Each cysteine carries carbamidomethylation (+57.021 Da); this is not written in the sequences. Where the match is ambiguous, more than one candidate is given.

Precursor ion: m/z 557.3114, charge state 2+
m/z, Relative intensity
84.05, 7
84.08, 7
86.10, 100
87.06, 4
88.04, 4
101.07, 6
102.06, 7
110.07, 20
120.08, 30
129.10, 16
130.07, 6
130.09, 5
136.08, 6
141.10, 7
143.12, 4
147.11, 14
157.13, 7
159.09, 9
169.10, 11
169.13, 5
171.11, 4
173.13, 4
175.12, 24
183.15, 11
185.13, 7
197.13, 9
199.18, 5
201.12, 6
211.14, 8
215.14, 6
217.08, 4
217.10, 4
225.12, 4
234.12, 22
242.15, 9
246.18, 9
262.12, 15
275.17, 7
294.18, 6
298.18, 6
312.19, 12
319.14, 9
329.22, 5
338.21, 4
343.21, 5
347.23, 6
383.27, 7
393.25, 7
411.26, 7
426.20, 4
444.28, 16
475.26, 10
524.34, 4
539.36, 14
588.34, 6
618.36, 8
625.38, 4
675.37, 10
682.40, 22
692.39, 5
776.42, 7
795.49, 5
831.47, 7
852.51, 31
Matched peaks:
- 175.12: y1
- 524.34: y4
- 625.38: y5
- 682.40: y6
- 795.49: y7
- 852.51: y8
- 262.12: b2
- 319.14: b3
- 87.06: a1
- 234.12: a2
- 143.12: int GI-CO
- 171.11: int GI
- 86.10: imm L/I
- 110.07: imm H
- 120.08: imm F
Suggested sequence: NFGIGTHVLR, 99%
PTMs: none
Chemical formula: C50H80N16O13
Precursor error: -0.7 ppm
Measured neutral mass: 1112.608 Da
Cleavage: one end was not made by the enzyme
Stretches of unproven order: N1-F2, H7-L9

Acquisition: Sample organism: Streptomyces rimosus subsp. rimosus. The sample: material: cells. Digestion was done with trypsin. The instrument was Q Exactive HF. Where isotope peaks gave a fragment's charge, it was converted to its singly charged m/z.